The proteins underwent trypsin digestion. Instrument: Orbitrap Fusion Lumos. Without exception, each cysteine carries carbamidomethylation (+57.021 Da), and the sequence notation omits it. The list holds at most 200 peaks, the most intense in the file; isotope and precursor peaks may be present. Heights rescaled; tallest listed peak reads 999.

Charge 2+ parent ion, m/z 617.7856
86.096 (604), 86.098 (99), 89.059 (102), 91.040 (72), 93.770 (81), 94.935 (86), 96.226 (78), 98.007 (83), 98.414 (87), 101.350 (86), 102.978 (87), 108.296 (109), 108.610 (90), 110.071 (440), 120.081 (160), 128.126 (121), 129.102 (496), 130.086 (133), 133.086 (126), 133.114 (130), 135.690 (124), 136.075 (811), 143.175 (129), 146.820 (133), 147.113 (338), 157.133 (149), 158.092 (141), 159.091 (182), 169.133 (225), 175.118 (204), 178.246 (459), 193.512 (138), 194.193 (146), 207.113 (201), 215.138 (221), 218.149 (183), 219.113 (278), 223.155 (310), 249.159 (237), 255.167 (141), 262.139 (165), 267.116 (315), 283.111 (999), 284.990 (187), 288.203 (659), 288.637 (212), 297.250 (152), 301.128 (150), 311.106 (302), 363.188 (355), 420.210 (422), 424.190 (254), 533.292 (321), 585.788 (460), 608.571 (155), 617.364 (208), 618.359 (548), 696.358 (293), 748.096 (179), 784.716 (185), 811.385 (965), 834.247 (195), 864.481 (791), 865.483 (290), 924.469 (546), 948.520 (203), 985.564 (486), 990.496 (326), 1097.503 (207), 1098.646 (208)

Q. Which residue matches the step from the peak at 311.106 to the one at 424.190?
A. With a residue mass of 113.084, leucine or isoleucine (L/I) matches the gap of 113.084.

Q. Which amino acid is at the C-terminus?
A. K = lysine.

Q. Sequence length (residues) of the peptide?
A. It contains 10 residues.

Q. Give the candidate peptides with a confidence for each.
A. M[Oxidation]YIDYLGTDK
ID confidence: 99%

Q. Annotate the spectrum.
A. y_1 (147.113); y_2 (262.139); y_3 (363.188); y_4 (420.210); y_5 (533.292); y_6 (696.358); y_7 (811.385); y_8 (924.469); b_2 (311.106); b_3 (424.190); y_1-H2O (129.102); y_1-NH3 (130.086); a_2 (283.111); prec-CH4SO²⁺ (585.788); immonium L/I (86.096); immonium Y (136.075)

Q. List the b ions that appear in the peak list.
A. b2 and b3.